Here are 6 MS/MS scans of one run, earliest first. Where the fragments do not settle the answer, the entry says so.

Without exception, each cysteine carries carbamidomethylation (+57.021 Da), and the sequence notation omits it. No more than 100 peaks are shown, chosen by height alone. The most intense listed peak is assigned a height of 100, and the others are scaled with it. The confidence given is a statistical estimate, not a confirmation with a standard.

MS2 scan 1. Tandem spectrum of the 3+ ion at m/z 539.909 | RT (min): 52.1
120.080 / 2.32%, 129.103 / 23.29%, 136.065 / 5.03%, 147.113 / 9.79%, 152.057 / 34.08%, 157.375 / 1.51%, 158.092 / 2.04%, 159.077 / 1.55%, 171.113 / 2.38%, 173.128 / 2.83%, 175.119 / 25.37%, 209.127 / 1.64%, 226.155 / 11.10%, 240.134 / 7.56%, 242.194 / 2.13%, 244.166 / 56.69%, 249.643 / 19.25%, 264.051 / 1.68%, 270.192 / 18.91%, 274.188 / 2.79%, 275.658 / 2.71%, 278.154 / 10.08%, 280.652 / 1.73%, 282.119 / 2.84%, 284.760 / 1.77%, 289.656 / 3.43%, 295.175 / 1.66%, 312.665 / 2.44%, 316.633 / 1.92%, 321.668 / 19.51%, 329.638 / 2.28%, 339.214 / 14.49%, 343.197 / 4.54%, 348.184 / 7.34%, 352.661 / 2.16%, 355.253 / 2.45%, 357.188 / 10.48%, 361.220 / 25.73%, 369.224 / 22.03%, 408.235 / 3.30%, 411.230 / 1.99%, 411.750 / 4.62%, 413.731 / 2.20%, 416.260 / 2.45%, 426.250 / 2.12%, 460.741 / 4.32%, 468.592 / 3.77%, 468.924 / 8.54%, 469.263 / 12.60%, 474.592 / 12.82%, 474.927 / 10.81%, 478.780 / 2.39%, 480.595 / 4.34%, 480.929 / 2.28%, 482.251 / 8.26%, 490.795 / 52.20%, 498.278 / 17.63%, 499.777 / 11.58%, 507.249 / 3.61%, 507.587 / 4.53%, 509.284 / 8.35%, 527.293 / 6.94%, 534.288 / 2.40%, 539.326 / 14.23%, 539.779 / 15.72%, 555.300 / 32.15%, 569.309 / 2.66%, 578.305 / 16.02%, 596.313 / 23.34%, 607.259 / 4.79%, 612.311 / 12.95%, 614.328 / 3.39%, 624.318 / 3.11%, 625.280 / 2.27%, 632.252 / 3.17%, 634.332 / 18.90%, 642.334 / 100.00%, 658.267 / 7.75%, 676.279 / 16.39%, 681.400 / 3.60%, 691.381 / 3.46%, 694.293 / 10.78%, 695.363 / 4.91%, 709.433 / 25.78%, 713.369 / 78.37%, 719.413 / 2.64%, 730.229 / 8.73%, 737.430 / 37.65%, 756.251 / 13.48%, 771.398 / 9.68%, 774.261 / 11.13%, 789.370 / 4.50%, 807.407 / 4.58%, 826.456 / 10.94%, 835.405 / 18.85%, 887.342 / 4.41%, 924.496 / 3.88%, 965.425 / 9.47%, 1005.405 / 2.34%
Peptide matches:
1. RLS[Phospho]STS[Phospho]LASGHSVR, probability 60%
2. RLSS[Phospho]TS[Phospho]LASGHSVR, probability 15%
3. RLS[Phospho]ST[Phospho]SLASGHSVR, probability 10%
4. RLS[Phospho]S[Phospho]TSLASGHSVR, probability 5%
Taxon: Homo sapiens
Fragment assignments (top candidate):
mz,ion
175.119,y1
274.188,y2
361.220,y3
498.278,y4
249.643,y4^2
555.300,y5
278.154,y5^2
642.334,y6
321.668,y6^2
713.369,y7
357.188,y7^2
826.456,y8
413.731,y8^2
270.192,b2
158.092,y1-17
624.318,y6-18
312.665,y6-18^2
695.363,y7-18
348.184,y7-18^2
339.214,b3-98
426.250,b4-98
527.293,b5-98
607.259,b5-18
694.293,b6-98
774.261,b6-18
887.342,b7-18
507.249,precursor-98^3
159.077,internal AS
282.119,internal SGH
507.587,precursor-98^3+i

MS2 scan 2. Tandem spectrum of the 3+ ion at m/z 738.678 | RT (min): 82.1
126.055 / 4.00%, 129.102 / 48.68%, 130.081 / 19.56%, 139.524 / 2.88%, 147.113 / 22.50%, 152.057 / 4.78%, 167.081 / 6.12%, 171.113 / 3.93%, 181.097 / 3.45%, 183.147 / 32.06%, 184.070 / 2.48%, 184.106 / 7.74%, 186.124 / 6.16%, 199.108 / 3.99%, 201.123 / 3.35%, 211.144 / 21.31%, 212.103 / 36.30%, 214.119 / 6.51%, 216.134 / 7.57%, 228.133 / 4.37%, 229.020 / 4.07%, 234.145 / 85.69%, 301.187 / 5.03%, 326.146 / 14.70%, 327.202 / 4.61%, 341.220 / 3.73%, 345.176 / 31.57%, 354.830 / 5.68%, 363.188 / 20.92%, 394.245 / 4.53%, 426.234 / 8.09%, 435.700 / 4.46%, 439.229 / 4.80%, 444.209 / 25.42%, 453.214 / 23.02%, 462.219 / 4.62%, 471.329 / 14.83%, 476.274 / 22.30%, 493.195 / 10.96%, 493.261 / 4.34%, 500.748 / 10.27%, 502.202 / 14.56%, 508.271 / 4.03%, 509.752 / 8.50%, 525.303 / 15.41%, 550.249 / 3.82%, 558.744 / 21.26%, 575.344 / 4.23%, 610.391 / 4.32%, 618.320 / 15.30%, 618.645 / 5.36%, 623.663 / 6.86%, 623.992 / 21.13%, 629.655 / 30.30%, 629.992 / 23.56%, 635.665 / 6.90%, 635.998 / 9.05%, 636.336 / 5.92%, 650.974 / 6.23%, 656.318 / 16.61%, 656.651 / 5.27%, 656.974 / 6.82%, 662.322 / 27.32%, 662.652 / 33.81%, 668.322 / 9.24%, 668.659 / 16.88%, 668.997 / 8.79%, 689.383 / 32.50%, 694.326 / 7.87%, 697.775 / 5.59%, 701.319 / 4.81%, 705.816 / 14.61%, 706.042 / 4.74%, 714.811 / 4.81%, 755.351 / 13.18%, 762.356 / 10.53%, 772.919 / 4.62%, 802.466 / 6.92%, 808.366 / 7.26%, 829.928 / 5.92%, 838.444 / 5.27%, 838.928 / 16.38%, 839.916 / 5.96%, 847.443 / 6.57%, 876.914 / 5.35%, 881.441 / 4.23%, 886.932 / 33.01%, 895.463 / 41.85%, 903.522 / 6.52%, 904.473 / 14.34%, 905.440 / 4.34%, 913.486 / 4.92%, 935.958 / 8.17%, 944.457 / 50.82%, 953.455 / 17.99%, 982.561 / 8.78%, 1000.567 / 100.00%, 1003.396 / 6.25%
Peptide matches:
1. LPNNS[Phospho]SRPST[Phospho]PTINVLESK, probability 25%
2. LPNNSSRPS[Phospho]T[Phospho]PTINVLESK, probability 20%
3. LPNNSS[Phospho]RPST[Phospho]PTINVLESK, probability 20%
4. LPNNS[Phospho]SRPS[Phospho]TPTINVLESK, probability 15%
Fragment assignments (top candidate):
mz,ion
147.113,y1
234.145,y2
363.188,y3
476.274,y4
575.344,y5
689.383,y6
802.466,y7
903.522,y8
1000.567,y9
211.144,b2
439.229,b4
129.102,y1-18
216.134,y2-18
345.176,y3-18
982.561,y9-18
953.455,y17-98^2
558.744,b10-98^2
697.775,b12-18^2
183.147,a2
326.146,internal PNN
327.202,internal INV
426.234,internal PTIN
525.303,internal PTINV

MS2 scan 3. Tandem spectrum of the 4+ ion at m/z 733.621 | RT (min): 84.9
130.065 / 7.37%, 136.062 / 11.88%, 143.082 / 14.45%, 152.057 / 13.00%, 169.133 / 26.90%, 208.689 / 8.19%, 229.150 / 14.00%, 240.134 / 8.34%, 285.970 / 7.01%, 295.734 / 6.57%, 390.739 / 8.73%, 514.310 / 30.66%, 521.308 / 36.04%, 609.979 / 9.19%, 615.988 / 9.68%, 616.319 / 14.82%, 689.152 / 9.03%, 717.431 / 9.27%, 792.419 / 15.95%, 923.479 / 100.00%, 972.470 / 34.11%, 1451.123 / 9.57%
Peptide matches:
1. AAEPPVVQPVPPAALSGPSGEEGLS[Phospho]PGGKR, probability 45%
2. AAEPPVVQPVPPAALS[Phospho]GPSGEEGLSPGGKR, probability 10%
3. AAEPPVVQPVPPAALSGPS[Phospho]GEEGLSPGGKR, probability 5%
Fragment assignments (top candidate):
mz,ion
514.310,y5
972.470,y20^2
143.082,b2
792.419,b8
923.479,y20-98^2
240.134,internal PAA
521.308,internal PPVVQ

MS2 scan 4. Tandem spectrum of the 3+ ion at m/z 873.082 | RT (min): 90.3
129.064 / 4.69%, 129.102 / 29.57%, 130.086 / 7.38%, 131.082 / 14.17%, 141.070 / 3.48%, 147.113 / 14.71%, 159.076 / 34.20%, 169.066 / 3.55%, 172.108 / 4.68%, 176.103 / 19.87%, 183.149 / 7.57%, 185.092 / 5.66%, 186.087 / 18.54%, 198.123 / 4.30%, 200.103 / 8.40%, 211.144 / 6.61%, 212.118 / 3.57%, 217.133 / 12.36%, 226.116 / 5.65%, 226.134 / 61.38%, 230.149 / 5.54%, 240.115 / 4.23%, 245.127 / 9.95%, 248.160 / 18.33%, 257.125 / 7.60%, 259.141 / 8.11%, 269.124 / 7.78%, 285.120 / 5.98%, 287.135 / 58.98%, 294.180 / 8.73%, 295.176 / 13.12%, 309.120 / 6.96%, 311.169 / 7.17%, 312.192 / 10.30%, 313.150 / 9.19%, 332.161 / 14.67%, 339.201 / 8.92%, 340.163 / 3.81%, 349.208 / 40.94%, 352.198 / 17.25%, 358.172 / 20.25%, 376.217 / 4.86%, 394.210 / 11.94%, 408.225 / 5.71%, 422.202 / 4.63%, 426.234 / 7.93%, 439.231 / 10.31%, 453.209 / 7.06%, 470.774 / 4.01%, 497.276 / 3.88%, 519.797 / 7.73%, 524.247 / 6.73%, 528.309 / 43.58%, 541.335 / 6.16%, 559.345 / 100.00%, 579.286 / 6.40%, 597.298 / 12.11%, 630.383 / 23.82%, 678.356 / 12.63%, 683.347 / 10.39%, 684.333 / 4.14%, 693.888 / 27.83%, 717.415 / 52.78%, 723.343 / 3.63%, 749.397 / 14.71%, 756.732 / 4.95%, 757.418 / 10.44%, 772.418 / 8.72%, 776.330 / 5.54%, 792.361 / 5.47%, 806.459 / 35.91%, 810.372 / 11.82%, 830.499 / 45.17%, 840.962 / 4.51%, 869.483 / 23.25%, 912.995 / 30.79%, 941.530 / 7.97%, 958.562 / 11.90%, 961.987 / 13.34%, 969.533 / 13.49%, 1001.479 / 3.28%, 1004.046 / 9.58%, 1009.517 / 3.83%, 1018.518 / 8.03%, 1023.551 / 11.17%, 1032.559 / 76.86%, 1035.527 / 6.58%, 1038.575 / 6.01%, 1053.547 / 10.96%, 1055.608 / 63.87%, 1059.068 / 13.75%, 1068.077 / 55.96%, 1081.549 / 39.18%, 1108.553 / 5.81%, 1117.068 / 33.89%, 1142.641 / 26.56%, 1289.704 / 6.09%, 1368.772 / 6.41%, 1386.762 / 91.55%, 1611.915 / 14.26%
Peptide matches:
1. TGQAGS[Phospho]LSGS[Phospho]PKPFSPQLSAPITTK, probability 99%
Matched intensity: 70%; Taxon: Homo sapiens
Fragment assignments:
mz,ion
147.113,y1
248.160,y2
349.208,y3
559.345,y5
630.383,y6
717.415,y7
830.499,y8
958.562,y9
1055.608,y10
528.309,y10^2
1142.641,y11
1289.704,y12
1386.762,y13
693.888,y13^2
1611.915,y15
806.459,y15^2
961.987,y18^2
1018.518,y19^2
159.076,b2
287.135,b3
358.172,b4
129.102,y1-18
130.086,y1-17
230.149,y2-18
541.335,y5-18
941.530,y9-17
470.774,y9-18^2
1038.575,y10-17
519.797,y10-17^2
840.962,y16-98^2
869.483,y17-98^2
912.995,y18-98^2
969.533,y19-98^2
1009.517,y19-18^2
1081.549,y21-98^2
1117.068,y22-98^2
269.124,b3-18
340.163,b4-18
597.298,b7-98
684.333,b8-98
131.082,a2
259.141,a3
172.108,internal QA-28
183.149,internal PI-28
185.092,internal SP
186.087,internal GQ
200.103,internal QA
211.144,internal PI
217.133,internal PF-28
245.127,internal PF
257.125,internal GQA
294.180,internal PIT-18
312.192,internal PIT
313.150,internal SPQ
332.161,internal PFS
339.201,internal PQL
426.234,internal SPQL

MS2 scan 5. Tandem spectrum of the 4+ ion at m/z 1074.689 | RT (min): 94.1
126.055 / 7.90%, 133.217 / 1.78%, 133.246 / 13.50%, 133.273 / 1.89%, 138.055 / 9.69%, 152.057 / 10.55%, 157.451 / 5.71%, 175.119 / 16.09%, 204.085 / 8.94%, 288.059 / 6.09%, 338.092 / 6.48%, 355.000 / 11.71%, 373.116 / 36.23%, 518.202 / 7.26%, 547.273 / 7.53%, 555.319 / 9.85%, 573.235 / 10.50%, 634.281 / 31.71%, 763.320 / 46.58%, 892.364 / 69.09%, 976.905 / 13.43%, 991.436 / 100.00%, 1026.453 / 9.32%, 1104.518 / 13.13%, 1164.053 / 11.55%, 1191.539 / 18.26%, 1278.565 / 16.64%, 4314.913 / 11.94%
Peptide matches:
1. LSSSEETESTQCCPGS[Phospho]PVAQTESPCDLSSIVEEENTDR, probability 15%
2. LSSSEETESTQCCPGSPVAQTES[Phospho]PCDLSSIVEEENTDR, probability 15%
Fragment assignments (top candidate):
mz,ion
175.119,y1
634.281,y5
763.320,y6
892.364,y7
991.436,y8
1104.518,y9
1191.539,y10
1278.565,y11
373.116,internal PCD
518.202,internal PGS[Phospho]PV
573.235,internal PCDLS

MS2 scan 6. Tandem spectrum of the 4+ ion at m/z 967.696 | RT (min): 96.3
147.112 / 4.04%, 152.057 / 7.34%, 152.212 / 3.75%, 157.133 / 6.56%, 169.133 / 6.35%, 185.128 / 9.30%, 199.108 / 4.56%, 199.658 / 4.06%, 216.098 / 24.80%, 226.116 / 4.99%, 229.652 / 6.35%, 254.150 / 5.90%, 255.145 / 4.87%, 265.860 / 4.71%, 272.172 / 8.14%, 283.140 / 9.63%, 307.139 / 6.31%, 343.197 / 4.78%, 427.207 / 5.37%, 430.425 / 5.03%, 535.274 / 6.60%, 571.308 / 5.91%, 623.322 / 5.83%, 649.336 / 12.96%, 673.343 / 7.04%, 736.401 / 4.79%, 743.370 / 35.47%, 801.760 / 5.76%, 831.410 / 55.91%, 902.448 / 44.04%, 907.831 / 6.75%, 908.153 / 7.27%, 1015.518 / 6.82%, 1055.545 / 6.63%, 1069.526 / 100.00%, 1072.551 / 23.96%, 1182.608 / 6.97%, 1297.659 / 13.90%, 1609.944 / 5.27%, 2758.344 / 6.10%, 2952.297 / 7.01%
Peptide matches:
1. ALASIYS[Phospho]PDHSSNNFSSSPSTPVGSPQGLAGTSQWPR, probability 30%
2. ALASIYSPDHSSNNFSSS[Phospho]PSTPVGSPQGLAGTSQWPR, probability 15%
3. ALASIYSPDHSSNNFSSSPST[Phospho]PVGSPQGLAGTSQWPR, probability 10%
4. ALASIYSPDHSSNNFSSSPSTPVGS[Phospho]PQGLAGTSQWPR, probability 5%
Fragment assignments (top candidate):
mz,ion
272.172,y2
673.343,y5
831.410,y7
902.448,y8
1015.518,y9
1072.551,y10
1297.659,y12
649.336,y12^2
185.128,b2
343.197,b4
255.145,y2-17
1182.608,y11-18
157.133,a2
199.108,internal TP
216.098,internal SQ
226.116,internal PQ
254.150,internal PVG
283.140,internal PQG

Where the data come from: The sample derives from Homo sapiens. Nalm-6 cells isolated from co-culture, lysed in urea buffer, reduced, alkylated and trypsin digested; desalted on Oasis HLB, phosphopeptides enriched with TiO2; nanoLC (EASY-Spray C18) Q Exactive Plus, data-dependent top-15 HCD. Protease used: trypsin.